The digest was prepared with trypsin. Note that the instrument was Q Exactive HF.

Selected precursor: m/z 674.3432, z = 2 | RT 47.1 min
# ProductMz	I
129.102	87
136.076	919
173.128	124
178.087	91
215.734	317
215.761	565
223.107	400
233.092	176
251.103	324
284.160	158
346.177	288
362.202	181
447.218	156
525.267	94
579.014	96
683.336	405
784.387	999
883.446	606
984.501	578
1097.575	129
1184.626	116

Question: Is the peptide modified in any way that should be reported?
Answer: None.

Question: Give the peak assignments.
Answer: 362.202 y3 +SQK, 525.267 y4 +Y, 683.336 y6 +GT, 784.387 y7 +T, 883.446 y8 +V, 984.501 y9 +T, 1097.575 y10 +L, 1184.626 y11 +S, 251.103 b2 +YS, 129.102 y1-18, 233.092 b2-18, 346.177 b3-18, 447.218 b4-18, 223.107 a2, 136.076 imm Y

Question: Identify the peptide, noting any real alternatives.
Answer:
1. YSLTVTGTYSQK (very strong)

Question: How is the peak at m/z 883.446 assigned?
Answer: Peak m/z 883.446 -> y8: the last 8 residues (VTGTYSQK), charge 1+.

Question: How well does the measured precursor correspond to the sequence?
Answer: The error is 0.0 ppm, given a calculated m/z of 674.3432.